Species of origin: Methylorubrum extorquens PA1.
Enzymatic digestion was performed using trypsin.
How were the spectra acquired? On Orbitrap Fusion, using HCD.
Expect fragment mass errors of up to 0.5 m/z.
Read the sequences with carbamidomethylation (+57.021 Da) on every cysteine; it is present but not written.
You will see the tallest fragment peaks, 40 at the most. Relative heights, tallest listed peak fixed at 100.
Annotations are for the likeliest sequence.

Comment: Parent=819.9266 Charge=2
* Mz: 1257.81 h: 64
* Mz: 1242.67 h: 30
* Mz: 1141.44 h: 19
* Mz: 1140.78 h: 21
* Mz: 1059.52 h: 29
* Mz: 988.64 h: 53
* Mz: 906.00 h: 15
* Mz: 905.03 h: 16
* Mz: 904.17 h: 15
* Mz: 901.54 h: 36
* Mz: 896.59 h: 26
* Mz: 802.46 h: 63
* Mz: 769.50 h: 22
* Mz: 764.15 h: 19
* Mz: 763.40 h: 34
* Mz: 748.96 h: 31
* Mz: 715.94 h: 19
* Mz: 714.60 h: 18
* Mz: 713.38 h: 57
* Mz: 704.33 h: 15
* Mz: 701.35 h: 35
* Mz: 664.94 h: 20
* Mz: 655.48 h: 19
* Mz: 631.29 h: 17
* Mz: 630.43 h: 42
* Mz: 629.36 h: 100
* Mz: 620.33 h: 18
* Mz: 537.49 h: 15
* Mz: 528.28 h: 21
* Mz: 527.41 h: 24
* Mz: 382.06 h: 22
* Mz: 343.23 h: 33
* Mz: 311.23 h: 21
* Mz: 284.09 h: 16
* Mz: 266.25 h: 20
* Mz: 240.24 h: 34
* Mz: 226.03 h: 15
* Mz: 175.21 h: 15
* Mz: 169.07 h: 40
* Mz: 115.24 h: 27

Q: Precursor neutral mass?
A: That works out to 1637.839 Da: (m/z − 1.00728) × 2.

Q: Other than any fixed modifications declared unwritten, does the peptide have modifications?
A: Yes, report carbamylation on the N-terminus.

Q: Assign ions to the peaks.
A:
115.24: a1
175.21: y1
311.23: b3
343.23: y3
382.06: b4
620.33: y13-H2O++
629.36: y13++
664.94: y14++
701.35: y7
713.38: y15++
748.96: y16++
802.46: y8
901.54: y9
988.64: y10
1059.52: y11
1257.81: y13

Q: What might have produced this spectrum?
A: {"(carb)-VAPAPTASVTASAEPAR": 0.85}

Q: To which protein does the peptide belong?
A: Sulfate adenylyltransferase subunit 1 (cysN, A9W4X1), residues 439 to 455.

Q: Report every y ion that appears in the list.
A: y1, y3, y7, y8, y9, y10, y11, y13, y14, y15 and y16.

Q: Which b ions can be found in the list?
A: b3 and b4.